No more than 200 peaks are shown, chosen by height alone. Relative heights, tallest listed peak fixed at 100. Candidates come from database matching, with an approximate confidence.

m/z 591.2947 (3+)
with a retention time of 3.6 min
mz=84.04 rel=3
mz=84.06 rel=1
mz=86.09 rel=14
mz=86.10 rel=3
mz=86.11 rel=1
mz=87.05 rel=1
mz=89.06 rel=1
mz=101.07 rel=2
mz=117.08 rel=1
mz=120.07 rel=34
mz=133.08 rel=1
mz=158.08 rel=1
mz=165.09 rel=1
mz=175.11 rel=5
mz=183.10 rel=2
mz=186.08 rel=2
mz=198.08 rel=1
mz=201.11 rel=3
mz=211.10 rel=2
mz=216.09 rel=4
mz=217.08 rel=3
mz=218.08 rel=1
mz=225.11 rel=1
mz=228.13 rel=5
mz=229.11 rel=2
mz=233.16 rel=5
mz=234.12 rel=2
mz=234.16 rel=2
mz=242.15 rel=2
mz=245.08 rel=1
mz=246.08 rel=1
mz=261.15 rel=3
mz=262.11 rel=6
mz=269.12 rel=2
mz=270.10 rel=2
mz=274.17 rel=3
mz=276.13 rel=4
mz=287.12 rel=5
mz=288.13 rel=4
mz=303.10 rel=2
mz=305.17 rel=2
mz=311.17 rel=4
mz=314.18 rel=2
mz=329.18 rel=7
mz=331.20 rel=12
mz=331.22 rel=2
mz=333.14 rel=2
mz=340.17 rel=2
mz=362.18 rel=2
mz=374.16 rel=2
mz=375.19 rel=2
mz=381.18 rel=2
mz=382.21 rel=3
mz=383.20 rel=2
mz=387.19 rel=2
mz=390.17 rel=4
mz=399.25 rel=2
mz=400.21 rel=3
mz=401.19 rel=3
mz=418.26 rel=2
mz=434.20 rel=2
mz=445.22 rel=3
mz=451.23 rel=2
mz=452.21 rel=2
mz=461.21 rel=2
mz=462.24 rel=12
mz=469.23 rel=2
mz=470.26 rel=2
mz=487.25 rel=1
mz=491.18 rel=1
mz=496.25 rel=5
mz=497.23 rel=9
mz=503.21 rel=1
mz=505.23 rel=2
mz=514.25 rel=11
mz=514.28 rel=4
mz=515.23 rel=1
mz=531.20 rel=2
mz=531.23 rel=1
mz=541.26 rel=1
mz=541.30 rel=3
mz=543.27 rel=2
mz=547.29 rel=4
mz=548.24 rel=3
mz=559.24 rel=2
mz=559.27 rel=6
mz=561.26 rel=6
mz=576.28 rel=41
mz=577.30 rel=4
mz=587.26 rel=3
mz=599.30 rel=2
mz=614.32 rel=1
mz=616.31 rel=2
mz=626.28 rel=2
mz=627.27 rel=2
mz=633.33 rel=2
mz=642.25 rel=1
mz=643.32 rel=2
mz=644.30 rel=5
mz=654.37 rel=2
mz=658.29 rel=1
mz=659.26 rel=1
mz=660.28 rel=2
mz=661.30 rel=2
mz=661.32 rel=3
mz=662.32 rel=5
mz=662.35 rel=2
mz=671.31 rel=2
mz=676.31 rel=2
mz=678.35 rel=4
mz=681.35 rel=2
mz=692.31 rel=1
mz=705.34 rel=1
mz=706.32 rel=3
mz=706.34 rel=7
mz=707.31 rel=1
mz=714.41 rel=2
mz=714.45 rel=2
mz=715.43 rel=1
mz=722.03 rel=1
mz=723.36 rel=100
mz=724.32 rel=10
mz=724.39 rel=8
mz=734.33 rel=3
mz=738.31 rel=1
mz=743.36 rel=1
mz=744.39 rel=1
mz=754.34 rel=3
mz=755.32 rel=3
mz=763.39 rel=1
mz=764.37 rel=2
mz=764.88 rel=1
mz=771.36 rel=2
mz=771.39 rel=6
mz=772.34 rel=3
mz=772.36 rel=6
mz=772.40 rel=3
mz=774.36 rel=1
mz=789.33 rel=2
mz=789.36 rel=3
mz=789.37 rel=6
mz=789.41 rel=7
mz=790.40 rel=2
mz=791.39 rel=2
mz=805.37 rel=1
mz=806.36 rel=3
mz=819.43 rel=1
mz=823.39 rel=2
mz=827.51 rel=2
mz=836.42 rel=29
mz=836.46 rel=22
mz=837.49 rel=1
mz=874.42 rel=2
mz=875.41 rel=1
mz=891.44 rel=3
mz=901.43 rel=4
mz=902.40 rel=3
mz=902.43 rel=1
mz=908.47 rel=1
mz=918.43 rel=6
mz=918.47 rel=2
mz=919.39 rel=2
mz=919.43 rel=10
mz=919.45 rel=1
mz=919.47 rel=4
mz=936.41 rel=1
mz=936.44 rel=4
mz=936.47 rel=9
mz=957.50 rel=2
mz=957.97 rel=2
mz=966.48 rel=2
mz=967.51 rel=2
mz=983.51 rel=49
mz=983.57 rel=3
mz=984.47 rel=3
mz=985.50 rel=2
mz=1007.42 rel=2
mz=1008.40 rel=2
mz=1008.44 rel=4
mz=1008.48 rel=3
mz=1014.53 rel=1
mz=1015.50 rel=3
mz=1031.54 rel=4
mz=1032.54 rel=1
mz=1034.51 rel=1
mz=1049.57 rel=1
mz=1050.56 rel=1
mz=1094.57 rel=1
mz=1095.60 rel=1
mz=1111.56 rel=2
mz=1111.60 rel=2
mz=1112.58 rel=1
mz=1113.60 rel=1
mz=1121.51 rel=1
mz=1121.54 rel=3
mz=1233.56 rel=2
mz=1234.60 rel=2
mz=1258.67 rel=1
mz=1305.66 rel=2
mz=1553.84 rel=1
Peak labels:
462.24  y(4)
576.28  y(5) +N
723.36  y(6) +F
362.18  y(6)(2+)
836.46  y(7) +L
983.51  y(8) +F
1111.56  y(9) +Q
329.18  b(3) +INT
400.21  b(4) +A
514.25  b(5) +N
661.32  b(6) +F
789.37  b(7) +Q
936.44  b(8) +F
314.18  y(3)-NH3
445.22  y(4)-NH3
559.27  y(5)-NH3
706.34  y(6)-NH3
966.48  y(8)-NH3
764.37  y(13)-NH3(2+)
311.17  b(3)-H2O
382.21  b(4)-H2O
496.25  b(5)-H2O
497.23  b(5)-NH3
643.32  b(6)-H2O
644.30  b(6)-NH3
771.39  b(7)-H2O
772.36  b(7)-NH3
918.43  b(8)-H2O
919.43  b(8)-NH3
1031.54  b(9)-H2O
633.33  a(6)
186.08  AN internal
390.17  NFQ internal
461.21  ANFQ internal
87.05  imm N
772.40  b(7)-H2O+i
1032.54  b(9)-H2O+i
Assignment: INTANFQFLFNMGVR
Match probability: 90%
Molecular formula: C81H122N22O21S | Calculated mass: 1770.8876 Da | Mass error: -14.3 ppm | Bonds covered: 9 of 14 | Measured neutral mass: 1770.862 Da | Order taken from the database: I1-T3, M12-R15

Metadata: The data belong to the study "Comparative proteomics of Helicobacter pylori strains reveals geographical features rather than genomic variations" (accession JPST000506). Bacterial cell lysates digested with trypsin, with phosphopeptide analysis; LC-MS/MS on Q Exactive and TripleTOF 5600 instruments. Sample conditions: organism: Helicobacter pylori. The digest was prepared with trypsin.